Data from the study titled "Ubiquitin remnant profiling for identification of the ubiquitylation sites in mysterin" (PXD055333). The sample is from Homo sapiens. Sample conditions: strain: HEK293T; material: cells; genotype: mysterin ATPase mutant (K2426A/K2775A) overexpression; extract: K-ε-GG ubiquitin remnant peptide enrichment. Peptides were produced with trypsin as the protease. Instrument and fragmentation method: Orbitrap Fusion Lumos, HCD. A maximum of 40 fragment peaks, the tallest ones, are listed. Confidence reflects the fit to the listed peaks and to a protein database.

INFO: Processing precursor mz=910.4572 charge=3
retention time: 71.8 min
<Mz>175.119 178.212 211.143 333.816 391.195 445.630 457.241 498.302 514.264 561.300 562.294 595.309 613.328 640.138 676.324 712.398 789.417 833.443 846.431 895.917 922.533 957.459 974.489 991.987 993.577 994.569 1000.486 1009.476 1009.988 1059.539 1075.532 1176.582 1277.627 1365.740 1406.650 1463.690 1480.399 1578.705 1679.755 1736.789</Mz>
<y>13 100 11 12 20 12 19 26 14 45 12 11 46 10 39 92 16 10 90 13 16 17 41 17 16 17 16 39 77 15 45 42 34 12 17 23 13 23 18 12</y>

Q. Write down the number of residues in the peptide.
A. 26 residues long.

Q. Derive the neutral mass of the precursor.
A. A neutral mass of 2728.350 Da follows from (m/z − 1.00728) × 3.

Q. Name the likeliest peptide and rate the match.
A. {"VDK(gg)GVVPLAGTDGETTTQGLDGLSER": "high"}

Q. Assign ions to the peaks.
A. 175.119 (y1) | 211.143 (internal-PL) | 391.195 (y3) | 457.241 (b3) | 498.302 (internal-K(gg)GVV) | 514.264 (b4) | 561.300 (y5) | 595.309 (b5-H2O) | 613.328 (b5) | 676.324 (y6) | 712.398 (b6) | 789.417 (y7) | 846.431 (y8) | 895.917 (y18-NH3²⁺) | 922.533 (b8) | 957.459 (y9-NH3) | 974.489 (y9) | 993.577 (b9) | 1000.486 (y20-H2O²⁺) | 1009.476 (y20²⁺) | 1075.532 (y10) | 1176.582 (y11) | 1277.627 (y12) | 1406.650 (y13) | 1463.690 (y14) | 1578.705 (y15) | 1679.755 (y16) | 1736.789 (y17)

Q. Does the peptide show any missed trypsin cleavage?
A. Count: 0.

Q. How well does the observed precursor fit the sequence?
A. The calculated m/z comes out at 910.4578, for an error of -0.6 ppm.

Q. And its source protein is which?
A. Fructose-bisphosphate aldolase C (ALDOC, P09972), residues 109 to 134.